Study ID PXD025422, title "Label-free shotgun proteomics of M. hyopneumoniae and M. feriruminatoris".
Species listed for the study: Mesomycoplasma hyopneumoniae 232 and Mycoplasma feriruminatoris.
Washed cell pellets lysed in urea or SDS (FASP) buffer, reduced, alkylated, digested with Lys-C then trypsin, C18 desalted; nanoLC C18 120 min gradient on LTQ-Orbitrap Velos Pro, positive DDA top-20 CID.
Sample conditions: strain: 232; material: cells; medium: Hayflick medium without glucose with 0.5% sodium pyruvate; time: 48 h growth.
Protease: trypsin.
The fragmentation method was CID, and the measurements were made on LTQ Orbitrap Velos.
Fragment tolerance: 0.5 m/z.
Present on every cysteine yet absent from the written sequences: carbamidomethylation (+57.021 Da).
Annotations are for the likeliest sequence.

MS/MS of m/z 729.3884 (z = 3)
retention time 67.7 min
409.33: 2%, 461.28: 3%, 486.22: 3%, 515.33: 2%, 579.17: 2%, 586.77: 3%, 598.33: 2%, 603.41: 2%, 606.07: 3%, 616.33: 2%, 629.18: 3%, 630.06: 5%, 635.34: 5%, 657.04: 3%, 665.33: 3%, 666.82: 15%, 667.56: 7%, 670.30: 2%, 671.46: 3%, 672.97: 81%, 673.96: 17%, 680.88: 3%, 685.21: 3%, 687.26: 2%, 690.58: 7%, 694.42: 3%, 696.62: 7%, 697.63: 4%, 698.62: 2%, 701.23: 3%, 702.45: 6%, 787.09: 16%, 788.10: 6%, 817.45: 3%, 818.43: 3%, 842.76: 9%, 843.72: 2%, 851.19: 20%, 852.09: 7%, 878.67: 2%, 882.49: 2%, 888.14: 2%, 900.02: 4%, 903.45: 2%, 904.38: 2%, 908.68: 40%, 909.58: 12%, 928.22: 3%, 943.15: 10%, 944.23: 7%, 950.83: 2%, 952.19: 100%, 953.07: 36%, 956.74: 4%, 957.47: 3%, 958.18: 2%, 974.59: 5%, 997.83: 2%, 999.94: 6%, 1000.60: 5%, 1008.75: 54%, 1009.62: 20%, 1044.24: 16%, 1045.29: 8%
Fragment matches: y16^2 at 952.19, y17^3 at 672.97, y17^2 at 1008.75, y15^2 at 908.68, y14^2 at 851.19, y13^2 at 787.09, y18^2 at 1044.24, y17-H2O^3 at 666.82, y5 at 702.45, y6 at 817.45, b5 at 486.22, y4 at 603.41
Proposed sequence: VALSDQNLSSQLIDVHYRK 99%
Modifications: none
Chemical formula: C95H156N28O31
Mass error: -2.6 ppm
Matched intensity: 57%
Backbone bonds with an ion: 9 of 18
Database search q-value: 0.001
Taxon: Mesomycoplasma hyopneumoniae
Neutral mass: 2185.143 Da
Order taken from the database: N7-I13, H16-K19